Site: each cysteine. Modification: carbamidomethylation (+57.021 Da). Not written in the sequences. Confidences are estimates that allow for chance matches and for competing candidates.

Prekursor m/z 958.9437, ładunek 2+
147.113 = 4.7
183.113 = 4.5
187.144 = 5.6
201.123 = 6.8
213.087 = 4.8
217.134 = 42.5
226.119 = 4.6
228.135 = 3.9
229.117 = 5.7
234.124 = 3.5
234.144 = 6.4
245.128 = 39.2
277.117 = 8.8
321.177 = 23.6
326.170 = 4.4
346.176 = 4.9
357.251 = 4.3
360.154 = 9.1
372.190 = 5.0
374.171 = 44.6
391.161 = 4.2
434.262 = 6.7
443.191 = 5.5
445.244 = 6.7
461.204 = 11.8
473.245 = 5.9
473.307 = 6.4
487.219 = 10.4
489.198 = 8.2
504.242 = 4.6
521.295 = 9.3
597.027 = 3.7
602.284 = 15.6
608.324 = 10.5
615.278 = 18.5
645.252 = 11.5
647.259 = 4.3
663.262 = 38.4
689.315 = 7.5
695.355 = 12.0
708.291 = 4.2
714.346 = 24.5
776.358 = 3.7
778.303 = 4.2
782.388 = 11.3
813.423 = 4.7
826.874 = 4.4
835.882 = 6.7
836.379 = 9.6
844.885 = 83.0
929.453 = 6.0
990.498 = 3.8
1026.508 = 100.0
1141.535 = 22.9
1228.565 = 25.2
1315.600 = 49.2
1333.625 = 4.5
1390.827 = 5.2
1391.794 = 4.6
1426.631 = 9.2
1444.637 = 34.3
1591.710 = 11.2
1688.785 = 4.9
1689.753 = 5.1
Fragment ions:
147.113,y1
234.144,y2
321.177,y3
434.262,y4
521.295,y5
608.324,y6
695.355,y7
782.388,y8
929.453,y9
1026.508,y10
1141.535,y11
1228.565,y12
1315.600,y13
1444.637,y14
1591.710,y15
1688.785,y16
844.885,y16^2
229.117,b2
326.170,b3
473.245,b4
602.284,b5
689.315,b6
1426.631,y14-18
835.882,y16-18^2
836.379,y16-17^2
201.123,a2
445.244,a4
213.087,internal DP
217.134,internal PF-28
245.128,internal PF
277.117,internal FE
360.154,internal DPF
374.171,internal PFE
461.204,internal PFES
489.198,internal DPFE
663.262,internal PFESSD
Possible sequences:
  LDPFESSDPFSSSSISSK [0.99]
PTMs: none
Calculated monoisotopic mass: 1915.8687 Da
Precursor error: +2.2 ppm
Matched intensity: 80%
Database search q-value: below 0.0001
From protein: Epidermal growth factor receptor substrate 15-like 1 (Eps15l1, Q60902)
Species: Mus musculus

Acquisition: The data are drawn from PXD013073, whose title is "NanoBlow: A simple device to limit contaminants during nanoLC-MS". The sample was obtained from Mus musculus. Conditions of this sample: material: brain tryptic digest; dose: 100 ng peptide injected. Digestion was done with trypsin. The fragmentation method was HCD, and the measurements were made on Q Exactive.